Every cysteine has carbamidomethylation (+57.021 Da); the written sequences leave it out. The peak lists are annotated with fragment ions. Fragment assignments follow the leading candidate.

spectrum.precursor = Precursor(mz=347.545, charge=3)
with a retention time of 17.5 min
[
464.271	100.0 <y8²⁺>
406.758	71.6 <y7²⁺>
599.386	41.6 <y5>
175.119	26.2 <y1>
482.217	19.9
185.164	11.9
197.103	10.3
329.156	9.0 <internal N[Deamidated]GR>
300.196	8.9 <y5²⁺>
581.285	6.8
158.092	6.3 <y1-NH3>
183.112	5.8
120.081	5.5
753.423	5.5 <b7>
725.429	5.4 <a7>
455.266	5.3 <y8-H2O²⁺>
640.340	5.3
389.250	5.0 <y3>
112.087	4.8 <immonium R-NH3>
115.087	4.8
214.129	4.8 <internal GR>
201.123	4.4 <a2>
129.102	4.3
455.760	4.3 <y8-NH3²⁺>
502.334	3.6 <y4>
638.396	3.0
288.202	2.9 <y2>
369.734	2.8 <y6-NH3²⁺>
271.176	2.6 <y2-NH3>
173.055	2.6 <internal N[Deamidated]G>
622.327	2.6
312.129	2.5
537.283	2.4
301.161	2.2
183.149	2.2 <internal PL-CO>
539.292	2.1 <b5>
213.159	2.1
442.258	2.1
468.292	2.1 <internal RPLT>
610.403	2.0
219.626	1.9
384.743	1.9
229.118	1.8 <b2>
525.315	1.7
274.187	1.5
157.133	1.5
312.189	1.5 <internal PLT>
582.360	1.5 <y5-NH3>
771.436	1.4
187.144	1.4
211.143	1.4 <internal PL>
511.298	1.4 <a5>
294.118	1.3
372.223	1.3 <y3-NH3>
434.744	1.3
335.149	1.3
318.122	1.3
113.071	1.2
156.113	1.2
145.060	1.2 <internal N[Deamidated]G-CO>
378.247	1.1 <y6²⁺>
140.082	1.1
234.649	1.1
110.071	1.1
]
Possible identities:
#1 LN[Deamidated]GRPLTLR - 0.50
#2 LN[Deamidated]GRPITLR - 0.50
Leucine and isoleucine cannot be told apart here.
Measured neutral mass: 1039.613 Da

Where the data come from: Sample conditions: organism: Homo sapiens; material: ancient dental calculus; protein fraction: insoluble (GuHCl). Enzymatic digestion was performed using trypsin.